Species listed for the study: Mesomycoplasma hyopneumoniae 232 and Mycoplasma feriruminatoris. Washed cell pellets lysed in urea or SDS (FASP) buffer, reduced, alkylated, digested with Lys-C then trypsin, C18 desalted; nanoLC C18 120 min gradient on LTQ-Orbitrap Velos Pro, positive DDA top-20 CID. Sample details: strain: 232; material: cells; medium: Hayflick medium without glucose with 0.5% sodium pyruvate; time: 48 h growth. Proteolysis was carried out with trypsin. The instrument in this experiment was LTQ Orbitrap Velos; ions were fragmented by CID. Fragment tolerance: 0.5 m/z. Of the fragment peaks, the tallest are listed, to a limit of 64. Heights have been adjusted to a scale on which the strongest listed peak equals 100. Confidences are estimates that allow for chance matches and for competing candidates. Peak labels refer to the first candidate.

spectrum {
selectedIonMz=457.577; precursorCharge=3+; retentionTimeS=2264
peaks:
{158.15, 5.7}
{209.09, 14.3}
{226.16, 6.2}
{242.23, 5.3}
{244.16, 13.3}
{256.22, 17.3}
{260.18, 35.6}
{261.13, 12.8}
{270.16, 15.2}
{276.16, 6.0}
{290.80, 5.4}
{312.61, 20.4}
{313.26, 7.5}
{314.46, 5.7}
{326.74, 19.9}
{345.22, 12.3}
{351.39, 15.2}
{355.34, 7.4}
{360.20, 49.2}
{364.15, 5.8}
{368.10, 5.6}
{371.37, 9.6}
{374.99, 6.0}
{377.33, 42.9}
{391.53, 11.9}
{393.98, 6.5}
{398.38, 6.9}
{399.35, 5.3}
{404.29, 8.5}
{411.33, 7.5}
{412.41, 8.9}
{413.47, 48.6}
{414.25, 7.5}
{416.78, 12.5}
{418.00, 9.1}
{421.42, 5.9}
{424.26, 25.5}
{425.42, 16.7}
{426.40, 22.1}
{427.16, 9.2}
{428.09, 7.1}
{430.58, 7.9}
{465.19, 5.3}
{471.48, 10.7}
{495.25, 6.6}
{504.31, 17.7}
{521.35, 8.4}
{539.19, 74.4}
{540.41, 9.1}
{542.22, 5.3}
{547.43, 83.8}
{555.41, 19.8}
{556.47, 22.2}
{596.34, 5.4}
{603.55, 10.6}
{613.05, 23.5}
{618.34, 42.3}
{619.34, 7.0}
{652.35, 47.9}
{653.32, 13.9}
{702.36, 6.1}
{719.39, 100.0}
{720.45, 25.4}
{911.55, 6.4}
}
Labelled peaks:
m/z 226.16: b2-H2O
m/z 242.23: y2-H2O
m/z 244.16: b2
m/z 260.18: y2
m/z 270.16: b5 2+
m/z 313.26: a3
m/z 326.74: b6 2+
m/z 351.39: y6-H2O 2+
m/z 360.20: y6 2+
m/z 377.33: b7 2+
m/z 416.78: y7 2+
m/z 424.26: b4-H2O
m/z 465.19: y8 2+
m/z 504.31: y4
m/z 521.35: b5-H2O
m/z 539.19: b5
m/z 547.43: b10-H2O 2+
m/z 555.41: y10-H2O 2+
m/z 556.47: b10 2+
m/z 613.05: b11 2+ or y11-H2O 2+
m/z 618.34: y5
m/z 619.34: y5 M+1
m/z 652.35: b6
m/z 653.32: b6 M+1
m/z 702.36: y6-NH3
m/z 719.39: y6
m/z 720.45: y6 M+1
m/z 911.55: y8-H2O
Rank 1: KDPTPITNEDLK (near certain, 99%)
Molecular formula: C59H99N15O22
Calculated monoisotopic mass: 1369.7089 Da
Explained intensity: 67%
Bonds covered: 7 of 11
Precursor neutral mass: 1369.709 Da
Order not shown by the fragments: K1-D2, P3-T4, E9-D10, L11-K12